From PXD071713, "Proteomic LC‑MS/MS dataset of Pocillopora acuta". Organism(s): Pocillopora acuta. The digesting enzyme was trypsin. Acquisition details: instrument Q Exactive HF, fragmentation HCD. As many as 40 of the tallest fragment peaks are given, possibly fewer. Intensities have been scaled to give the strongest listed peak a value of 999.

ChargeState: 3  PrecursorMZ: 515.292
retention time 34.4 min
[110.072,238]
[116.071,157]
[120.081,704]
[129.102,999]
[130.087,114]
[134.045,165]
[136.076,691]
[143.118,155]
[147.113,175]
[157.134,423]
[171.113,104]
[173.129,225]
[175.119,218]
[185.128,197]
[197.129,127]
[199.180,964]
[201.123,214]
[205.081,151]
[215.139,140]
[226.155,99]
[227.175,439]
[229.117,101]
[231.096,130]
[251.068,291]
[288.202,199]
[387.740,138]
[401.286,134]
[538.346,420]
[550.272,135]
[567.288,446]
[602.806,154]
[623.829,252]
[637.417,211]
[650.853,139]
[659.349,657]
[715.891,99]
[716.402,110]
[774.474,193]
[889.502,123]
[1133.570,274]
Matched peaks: 110.072 = immonium H, 157.134 = int LA-CO, 185.128 = int LA, 199.180 = a2, 201.123 = int ID-CO, 227.175 = b2, 229.117 = int ID, 288.202 = y2, 387.740 = y6^2, 401.286 = y3, 538.346 = y4, 567.288 = y9^2, 623.829 = y10^2, 637.417 = y5, 659.349 = y11^2, 715.891 = y12^2, 774.474 = y6, 889.502 = y7, 1133.570 = y9
Leading candidate: LLAIDEDHVHLRL - very high, 99%
Elemental formula: C69H114N20O20
Calculated monoisotopic mass: 1542.8518 Da
Intensity explained: 52%
Backbone bonds with an ion: 10 of 12
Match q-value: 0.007
Neutral mass: 1542.854 Da
Residues the ladder does not order: D5-E6, R12-L13